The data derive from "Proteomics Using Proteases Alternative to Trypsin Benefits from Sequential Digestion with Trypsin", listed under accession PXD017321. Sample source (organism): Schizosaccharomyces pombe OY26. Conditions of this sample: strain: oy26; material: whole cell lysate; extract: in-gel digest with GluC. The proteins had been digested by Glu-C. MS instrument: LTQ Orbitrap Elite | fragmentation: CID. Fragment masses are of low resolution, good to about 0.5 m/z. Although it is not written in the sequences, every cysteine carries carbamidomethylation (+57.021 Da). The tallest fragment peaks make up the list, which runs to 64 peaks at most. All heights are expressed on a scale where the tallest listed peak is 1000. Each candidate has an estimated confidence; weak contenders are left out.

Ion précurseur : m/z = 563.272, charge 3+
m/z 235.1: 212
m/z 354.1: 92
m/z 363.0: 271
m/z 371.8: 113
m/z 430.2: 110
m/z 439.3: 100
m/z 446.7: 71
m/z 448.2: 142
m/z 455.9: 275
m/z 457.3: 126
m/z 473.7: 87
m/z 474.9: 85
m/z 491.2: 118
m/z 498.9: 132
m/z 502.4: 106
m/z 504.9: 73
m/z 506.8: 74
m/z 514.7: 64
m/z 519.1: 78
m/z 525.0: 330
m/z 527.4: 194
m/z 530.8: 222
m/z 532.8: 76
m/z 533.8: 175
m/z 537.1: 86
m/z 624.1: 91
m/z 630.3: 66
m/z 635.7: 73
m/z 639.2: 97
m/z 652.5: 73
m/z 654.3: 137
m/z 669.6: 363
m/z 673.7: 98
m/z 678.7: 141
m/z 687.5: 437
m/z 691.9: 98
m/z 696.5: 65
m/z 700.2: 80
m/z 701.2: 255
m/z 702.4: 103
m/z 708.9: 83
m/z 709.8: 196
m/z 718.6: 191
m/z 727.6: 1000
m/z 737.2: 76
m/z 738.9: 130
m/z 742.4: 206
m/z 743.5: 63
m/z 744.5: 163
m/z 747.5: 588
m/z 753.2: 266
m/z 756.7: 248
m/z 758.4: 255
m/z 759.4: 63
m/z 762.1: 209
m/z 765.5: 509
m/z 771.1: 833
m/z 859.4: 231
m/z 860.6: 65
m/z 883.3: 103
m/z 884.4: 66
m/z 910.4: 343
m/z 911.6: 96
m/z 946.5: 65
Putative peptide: GTGVNKNASTGRYFSE, secure
Mods: none
Molecular formula: C71H110N22O26
Monoisotopic mass: 1686.7962 Da
Matched intensity: 39%
Cleavages seen: 9 of 15
Protein match: Inosine-5'-monophosphate dehydrogenase (gua1, O14344)
Protein positions: 428-443
Organism: Schizosaccharomyces pombe
Order taken from the database: G1-T2, G3-V4, K6-A8, R12-F14
Identified fragments: 727.6 b14^2+; 771.1 b15^2+; 765.5 y14^2+; 687.5 y12^2+; 701.2 y5; 758.4 y6; 859.4 y7; 235.1 y2; 742.4 b8; 654.3 b7-NH3 or b13^2+; 371.8 b8^2+; 473.7 y8^2+; 630.3 y11^2+; 946.5 y8; 743.5 b8 isotope; 759.4 y6 isotope